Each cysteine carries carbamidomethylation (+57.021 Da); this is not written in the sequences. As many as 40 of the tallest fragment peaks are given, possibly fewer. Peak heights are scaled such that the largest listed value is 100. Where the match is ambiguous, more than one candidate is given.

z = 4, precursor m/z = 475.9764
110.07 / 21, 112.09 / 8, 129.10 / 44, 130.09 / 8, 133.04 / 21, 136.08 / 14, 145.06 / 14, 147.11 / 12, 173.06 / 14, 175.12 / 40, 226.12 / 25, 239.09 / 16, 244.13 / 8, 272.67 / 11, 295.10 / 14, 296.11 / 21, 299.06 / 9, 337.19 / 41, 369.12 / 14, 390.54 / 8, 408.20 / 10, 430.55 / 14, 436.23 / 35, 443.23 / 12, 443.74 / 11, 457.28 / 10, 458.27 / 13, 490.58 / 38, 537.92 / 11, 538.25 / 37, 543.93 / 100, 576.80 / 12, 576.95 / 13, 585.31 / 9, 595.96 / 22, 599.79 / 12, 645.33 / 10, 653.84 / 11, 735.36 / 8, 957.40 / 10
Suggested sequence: N[Deamidated]GVCYHQRPDENVRR
Conf.: 99%
Mods: deamidation on N1
Formula: C77H121N29O26S
Theoretical neutral mass: 1899.8758 Da
Backbone bonds with an ion: 10 of 14
Protein: Transmembrane protein 190 (TMEM190, Q8WZ59)
Measured neutral mass: 1899.876 Da
Annotation:
110.07 / 21 imm. H, 112.09 / 8 imm. R-17, 129.10 / 44 n/a, 130.09 / 8 n/a, 133.04 / 21 imm. C(cam), 136.08 / 14 imm. Y, 145.06 / 14 a2, 147.11 / 12 n/a, 173.06 / 14 b2, 175.12 / 40 y1, 226.12 / 25 n/a, 239.09 / 16 n/a, 244.13 / 8 a3, 272.67 / 11 y4(2+), 295.10 / 14 n/a, 296.11 / 21 n/a, 299.06 / 9 n/a, 337.19 / 41 y5(2+), 369.12 / 14 n/a, 390.54 / 8 y9(3+), 408.20 / 10 y12(4+), 430.55 / 14 n/a, 436.23 / 35 y10(3+), 443.23 / 12 y7(2+), 443.74 / 11 n/a, 457.28 / 10 n/a, 458.27 / 13 n/a, 490.58 / 38 y11(3+), 537.92 / 11 n/a, 538.25 / 37 n/a, 543.93 / 100 y12(3+), 576.80 / 12 y9-17(2+), 576.95 / 13 y13(3+), 585.31 / 9 y9(2+), 595.96 / 22 y14(3+), 599.79 / 12 n/a, 645.33 / 10 n/a, 653.84 / 11 y10(2+), 735.36 / 8 n/a, 957.40 / 10 n/a

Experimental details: Taxon: Homo sapiens. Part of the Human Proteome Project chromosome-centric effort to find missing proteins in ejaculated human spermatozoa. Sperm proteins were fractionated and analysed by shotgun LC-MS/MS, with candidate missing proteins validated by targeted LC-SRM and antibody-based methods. The digest was prepared with trypsin. For these spectra the fragmentation method was HCD.